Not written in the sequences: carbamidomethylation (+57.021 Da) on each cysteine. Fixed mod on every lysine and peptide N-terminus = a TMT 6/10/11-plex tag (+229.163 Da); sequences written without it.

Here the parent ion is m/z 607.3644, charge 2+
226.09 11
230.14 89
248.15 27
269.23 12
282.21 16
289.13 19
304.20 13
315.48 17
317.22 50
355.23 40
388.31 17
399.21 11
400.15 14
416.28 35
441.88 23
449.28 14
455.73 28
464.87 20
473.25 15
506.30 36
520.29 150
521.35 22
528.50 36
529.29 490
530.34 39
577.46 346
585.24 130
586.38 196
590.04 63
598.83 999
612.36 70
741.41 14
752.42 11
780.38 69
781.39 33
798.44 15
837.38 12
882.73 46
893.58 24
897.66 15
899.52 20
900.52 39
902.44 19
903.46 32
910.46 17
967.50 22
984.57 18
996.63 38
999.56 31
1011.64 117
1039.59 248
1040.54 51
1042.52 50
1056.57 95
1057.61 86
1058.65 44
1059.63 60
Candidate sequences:
#1 SVGRPALER (prob. 0.99)
Chemical formula: C49[13C]4H93N16[15N]O15
Calculated mass: 1212.7142 Da
Precursor mass error: +0.1 ppm
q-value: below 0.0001
Observed mass: 1212.714 Da
Ion assignments: p-H2O 2+ = 598.83, b8 = 1039.59, b8 2+ = 520.29, y5 = 585.24, a8 = 1011.64, b4-NH3 = 612.36, b8 iso1 = 1040.54, b1 = 317.22, b2 = 416.28, b7-NH3 = 893.58

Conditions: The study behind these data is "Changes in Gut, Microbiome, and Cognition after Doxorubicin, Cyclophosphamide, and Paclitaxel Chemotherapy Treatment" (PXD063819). Sample species: Mus musculus. The peptides come from proteins digested with trypsin. Acquisition instrument: Orbitrap Eclipse. Low-resolution MS/MS; allow 0.5 m/z on fragment masses.